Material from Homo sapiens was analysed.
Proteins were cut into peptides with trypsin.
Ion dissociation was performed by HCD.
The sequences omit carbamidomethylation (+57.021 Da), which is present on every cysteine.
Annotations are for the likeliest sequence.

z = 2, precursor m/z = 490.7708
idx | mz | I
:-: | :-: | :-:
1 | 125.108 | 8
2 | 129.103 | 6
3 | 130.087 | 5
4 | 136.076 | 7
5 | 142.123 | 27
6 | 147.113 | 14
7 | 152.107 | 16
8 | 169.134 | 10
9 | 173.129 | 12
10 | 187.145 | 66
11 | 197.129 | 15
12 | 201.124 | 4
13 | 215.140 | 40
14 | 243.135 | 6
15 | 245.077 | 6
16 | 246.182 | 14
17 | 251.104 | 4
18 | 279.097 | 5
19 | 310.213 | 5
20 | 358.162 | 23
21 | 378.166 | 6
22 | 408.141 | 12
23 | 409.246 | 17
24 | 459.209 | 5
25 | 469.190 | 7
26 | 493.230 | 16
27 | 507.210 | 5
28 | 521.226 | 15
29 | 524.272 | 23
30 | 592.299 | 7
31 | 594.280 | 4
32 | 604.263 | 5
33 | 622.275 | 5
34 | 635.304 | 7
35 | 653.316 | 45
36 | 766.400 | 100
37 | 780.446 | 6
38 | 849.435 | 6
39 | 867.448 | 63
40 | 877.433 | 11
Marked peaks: 766.400 = y6 | 187.145 = a2 | 867.448 = y7 | 653.316 = y5 | 215.140 = b2 | 358.162 = int(LEN[+0.9840]) | 524.272 = y4 | 409.246 = y3 | 521.226 = int(LEN[+0.9840]Y) | 197.129 = b2-H2O | 246.182 = y2 | 147.113 = y1 | 408.141 = int(EN[+0.9840]Y) | 635.304 = y5-H2O | 136.076 = Imm-Y | 243.135 = int(LE) | 245.077 = int(EN[+0.9840]) | 129.103 = y1-H2O | 378.166 = int(N[+0.9840]YV) | 849.435 = y7-H2O | 507.210 = int(EN[+0.9840]YV) | 130.087 = y1-NH3 | 279.097 = int(N[+0.9840]Y) | 310.213 = b3-H2O | 459.209 = int(TLEN[+0.9840]) | 251.104 = int(N[+0.9840]Y-CO)
Top candidate: LTLEN[+0.9840]YVK, 99%
Elemental formula: C45H73N9O15 | Calculated monoisotopic mass: 979.5226 Da | Mass error: +4.5 ppm | Cleavages seen: 7 of 7 | Species: Homo sapiens | Precursor neutral mass: 979.527 Da | Residues whose order the peaks leave open: none